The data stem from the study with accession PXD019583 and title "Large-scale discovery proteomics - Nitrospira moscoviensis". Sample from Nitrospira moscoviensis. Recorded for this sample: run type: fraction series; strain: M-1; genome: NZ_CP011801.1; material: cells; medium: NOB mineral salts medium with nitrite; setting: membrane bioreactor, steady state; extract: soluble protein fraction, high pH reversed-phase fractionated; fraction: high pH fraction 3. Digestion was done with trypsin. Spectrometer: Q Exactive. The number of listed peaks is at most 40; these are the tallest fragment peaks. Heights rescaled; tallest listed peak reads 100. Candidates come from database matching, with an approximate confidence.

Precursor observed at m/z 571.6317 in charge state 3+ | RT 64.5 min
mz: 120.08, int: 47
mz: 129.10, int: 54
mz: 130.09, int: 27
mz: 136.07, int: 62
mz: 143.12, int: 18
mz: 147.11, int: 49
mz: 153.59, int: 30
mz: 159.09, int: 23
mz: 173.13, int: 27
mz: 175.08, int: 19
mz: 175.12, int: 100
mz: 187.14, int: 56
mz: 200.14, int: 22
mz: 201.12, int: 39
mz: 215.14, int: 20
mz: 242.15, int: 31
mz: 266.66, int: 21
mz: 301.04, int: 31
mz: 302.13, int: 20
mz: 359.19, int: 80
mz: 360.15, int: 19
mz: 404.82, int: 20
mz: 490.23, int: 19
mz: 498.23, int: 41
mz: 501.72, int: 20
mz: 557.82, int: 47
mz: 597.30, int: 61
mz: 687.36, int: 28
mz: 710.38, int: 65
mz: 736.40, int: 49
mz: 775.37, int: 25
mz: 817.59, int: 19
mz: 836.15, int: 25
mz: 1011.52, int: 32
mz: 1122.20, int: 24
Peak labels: 147.11 -> y1 +K, 359.19 -> y3 +PD, 490.23 -> y4 +M, 498.23 -> b4, 597.30 -> b5 +V, 710.38 -> b6 +I, 1011.52 -> b9 +VSD, 129.10 -> y1-H2O, 130.09 -> y1-NH3, 302.13 -> internal VSD
Matches: {"ERPDVIVSDVIMPDK": "99%"}
Calculated mass: 1711.8815 Da
Cleavages seen: 7 of 14
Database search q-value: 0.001
Protein match: Putative Response regulator (NITMOv2_1850, A0A0K2GBE2)
Species: Nitrospira moscoviensis
Precursor neutral mass: 1711.873 Da